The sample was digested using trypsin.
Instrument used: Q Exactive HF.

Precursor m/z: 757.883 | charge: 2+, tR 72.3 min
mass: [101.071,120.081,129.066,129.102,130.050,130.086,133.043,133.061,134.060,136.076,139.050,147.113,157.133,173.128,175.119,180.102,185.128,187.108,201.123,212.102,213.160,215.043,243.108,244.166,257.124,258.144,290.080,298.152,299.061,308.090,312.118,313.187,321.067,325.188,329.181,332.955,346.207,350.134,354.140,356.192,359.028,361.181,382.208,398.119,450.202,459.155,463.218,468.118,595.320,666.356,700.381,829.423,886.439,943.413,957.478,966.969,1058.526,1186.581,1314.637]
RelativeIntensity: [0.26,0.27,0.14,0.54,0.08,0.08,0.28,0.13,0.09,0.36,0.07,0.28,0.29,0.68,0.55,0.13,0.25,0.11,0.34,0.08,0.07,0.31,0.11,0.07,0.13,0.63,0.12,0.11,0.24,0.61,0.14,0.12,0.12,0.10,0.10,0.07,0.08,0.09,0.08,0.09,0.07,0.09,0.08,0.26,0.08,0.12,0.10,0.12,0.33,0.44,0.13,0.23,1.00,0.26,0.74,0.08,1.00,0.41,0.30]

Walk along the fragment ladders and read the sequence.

Converting the precursor at m/z 757.883 (2+) to neutral mass gives 1513.751 Da.

Beginning at water plus a proton (19.018), read the y ions from the C-terminus:
y1 175.119: +156.101 = R
y(n) 595.320: +420.201 = an unresolved gap
y(n) 666.356: +71.036 = A
y(n) 829.423: +163.067 = Y
y(n) 886.439: +57.016 = G
y(n) 957.478: +71.039 = A
y(n) 1058.526: +101.048 = T
y(n) 1186.581: +128.055 = Q
y(n) 1314.637: +128.056 = a gap that may be Q, or A + G (this step gives no order)
Final y -> MH+: 200.12 = a gap that may be L/I + S, or T + V (this step gives no order)

b series, read from the N-terminus, beginning at a proton (1.007):
b2 201.123: +200.116 = a gap that may be L/I + S, or T + V (this step gives no order)
b3 258.144: +57.021 = G
b4 329.181: +71.037 = A

From these steps alone: <gap 200.116>GAQTAGYA<gap 420.201>R.

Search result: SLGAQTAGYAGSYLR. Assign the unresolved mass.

SL accounts for the 200.116 gap (calc. 200.116).
GSYL accounts for the 420.201 gap (calc. 420.201).
Total: 1513.753 Da calculated, 1513.751 Da from the precursor.

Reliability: 0.99
Fragment matches:
175.12	y1
595.32	y5
666.36	y6
829.42	y7
886.44	y8
957.48	y9
1058.53	y10
1186.58	y11
1314.64	y13
201.12	b2
258.14	b3
329.18	b4
173.13	a2
129.07	internal-GA
257.12	internal-GAQ
101.07	Q immonium
136.08	Y immonium